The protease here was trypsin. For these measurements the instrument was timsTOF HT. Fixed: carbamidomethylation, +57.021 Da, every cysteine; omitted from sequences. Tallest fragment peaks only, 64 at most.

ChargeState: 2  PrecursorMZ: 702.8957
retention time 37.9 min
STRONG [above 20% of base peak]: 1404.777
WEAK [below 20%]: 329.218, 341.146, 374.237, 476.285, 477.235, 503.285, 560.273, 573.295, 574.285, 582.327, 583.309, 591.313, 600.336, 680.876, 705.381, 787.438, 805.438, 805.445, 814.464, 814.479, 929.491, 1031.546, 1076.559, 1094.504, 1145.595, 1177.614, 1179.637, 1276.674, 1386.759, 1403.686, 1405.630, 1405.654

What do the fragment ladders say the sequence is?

A neutral mass of 1403.777 Da follows from the precursor at m/z 702.8957 with charge 2+.

Beginning at water plus a proton (19.018), read the y ions from the C-terminus:
y 374.237: +355.219 = an unresolved gap
y 503.285: +129.048 = E
y 600.336: +97.051 = P
y 814.464: +214.128 = maybe L/I + T; order not shown
y 929.491: +115.027 = D
y 1076.559: +147.068 = F
y 1177.614: +101.055 = T
y 1276.674: +99.060 = V
Gap between the last y ion and the whole peptide (MH+): 128.11 = K

Starting from a proton (1.007), the b series reads from the N-terminus:
b 329.218: +328.211 = an unresolved gap
b 476.285: +147.067 = F
b 591.313: +115.028 = D
b 805.445: +214.132 = maybe L/I + T; order not shown
b 1031.546: +226.101 = maybe E + P; order not shown
b 1145.595: +114.049 = N
Whole peptide (MH+, less water) minus the last b ion: 241.18 = maybe K + L/I; order not shown

Together the steps give KVTFD[214.132 Da]PEN[241.18 Da], with each open stretch written as its mass.

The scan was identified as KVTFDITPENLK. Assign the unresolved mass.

214.132: IT, 214.132 by calculation
241.18: LK, 241.179 by calculation
The whole peptide comes to 1403.766 Da, against 1403.777 measured.

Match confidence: 0.99
Ion assignments:
* 329.22 = b3
* 341.15 = int PEN
* 374.24 = y3
* 476.29 = b4
* 477.24 = int TFDI
* 503.29 = y4
* 573.30 = b10++
* 574.29 = b5-NH3
* 582.33 = y5-H2O
* 583.31 = y5-NH3
* 591.31 = b5
* 600.34 = y5
* 787.44 = b7-H2O
* 805.45 = b7
* 814.46 = y7
* 929.49 = y8
* 1031.55 = b9
* 1076.56 = y9
* 1145.60 = b10
* 1177.61 = y10
* 1276.67 = y11
* 1404.78 = parent